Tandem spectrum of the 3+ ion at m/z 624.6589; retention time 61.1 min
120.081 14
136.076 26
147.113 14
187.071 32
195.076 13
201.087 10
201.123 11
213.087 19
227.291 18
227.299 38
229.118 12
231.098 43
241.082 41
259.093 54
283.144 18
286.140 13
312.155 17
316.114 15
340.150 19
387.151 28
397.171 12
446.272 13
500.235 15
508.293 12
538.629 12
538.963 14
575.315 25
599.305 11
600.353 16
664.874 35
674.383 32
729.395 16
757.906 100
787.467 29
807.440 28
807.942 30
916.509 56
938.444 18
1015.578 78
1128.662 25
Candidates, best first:
* EEVGEEAIVELVENGKK - 0.99
Molecular formula: C80H134N20O31
Calculated monoisotopic mass: 1870.9524 Da
Mass error: +1.3 ppm
Bond coverage: 13 of 16
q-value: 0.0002
Source protein: Myosin-9 (MYH9, P35579)
Position in protein: 48-64
Protein's organism: Homo sapiens
Neutral mass: 1870.955 Da
Order not fixed by the main ion series: N14-K16
Assignments:
  147.113 y(1)
  187.071 internal GE
  201.087 internal EA
  201.123 internal EV-28
  229.118 internal EV
  231.098 a(2)
  241.082 b(2)-18
  259.093 b(2)
  286.140 internal EVG
  316.114 internal GEE
  340.150 b(3)-18
  387.151 internal GEEA
  397.171 b(4)-18
  446.272 y(4)
  508.293 y(9)^2
  538.629 y(15)^3
  538.963 y(15)^3 iso1
  575.315 y(5)
  600.353 y(11)^2
  664.874 y(12)^2
  674.383 y(6)
  729.395 y(13)^2
  757.906 y(14)^2
  787.467 y(7)
  807.440 y(15)^2
  807.942 y(15)^2 iso1
  916.509 y(8)
  938.444 b(9)-18
  1015.578 y(9)
  1128.662 y(10)

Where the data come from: Source organism: Homo sapiens. For digestion, trypsin was used. For these measurements the instrument was Orbitrap Exploris 480 and fragmentation was done by HCD.